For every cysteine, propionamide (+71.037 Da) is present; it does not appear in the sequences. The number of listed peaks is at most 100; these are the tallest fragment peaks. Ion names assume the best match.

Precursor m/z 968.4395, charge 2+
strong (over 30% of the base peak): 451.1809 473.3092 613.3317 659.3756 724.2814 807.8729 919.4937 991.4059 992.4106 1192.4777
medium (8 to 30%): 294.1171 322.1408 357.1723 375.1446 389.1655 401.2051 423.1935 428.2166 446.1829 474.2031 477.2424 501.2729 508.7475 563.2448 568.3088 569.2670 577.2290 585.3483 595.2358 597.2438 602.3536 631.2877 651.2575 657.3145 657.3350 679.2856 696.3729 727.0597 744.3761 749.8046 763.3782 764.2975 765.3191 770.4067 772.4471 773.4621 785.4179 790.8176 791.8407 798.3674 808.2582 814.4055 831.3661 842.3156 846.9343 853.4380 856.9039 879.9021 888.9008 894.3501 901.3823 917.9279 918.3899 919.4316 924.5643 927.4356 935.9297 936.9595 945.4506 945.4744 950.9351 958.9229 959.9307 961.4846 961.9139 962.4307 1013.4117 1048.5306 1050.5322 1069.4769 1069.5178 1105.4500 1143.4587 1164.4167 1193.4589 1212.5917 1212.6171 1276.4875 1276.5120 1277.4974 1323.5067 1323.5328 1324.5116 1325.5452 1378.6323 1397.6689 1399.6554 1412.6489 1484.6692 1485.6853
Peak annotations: 613.3317 -> b5, 651.2575 -> y4, 744.3761 -> b6, 765.3191 -> y5, 790.8176 -> y12++, 894.3501 -> y6, 927.4356 -> b8-H2O, 945.4506 -> b8, 959.9307 -> prec-NH3++, 991.4059 -> y7, 992.4106 -> y7 iso1, 1105.4500 -> y8, 1192.4777 -> y9, 1323.5328 -> y10
Proposed sequence: LLEAWMSNPENCCQR, 98%
Error: +10.7 ppm; Intensity explained: 23%; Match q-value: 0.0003; Protein match: Ankyrin repeat and IBR domain-containing protein 1 (ANKIB1, Q9P2G1); Organism: Homo sapiens; Residues the ladder does not order: L1-E3, A4-W5, C12-R15
Probable second peptide in the scan: TGYESGEYEM[Oxidation]LGEGLGVK, 2+, precursor 967.94. Ions: 322.1408 -> b3, 451.1809 -> b4, 473.3092 -> y5, 595.2358 -> b6, 602.3536 -> y6, 724.2814 -> b7, 919.4937 -> y9, 1048.5306 -> y10

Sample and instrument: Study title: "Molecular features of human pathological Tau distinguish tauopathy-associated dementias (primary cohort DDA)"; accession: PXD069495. Biological source: Homo sapiens. Recorded for this sample: material: cerebral cortex; clinical group: Alzheimer disease; extract: sarkosyl-insoluble fraction. For digestion, trypsin was used. MS instrument: timsTOF Pro.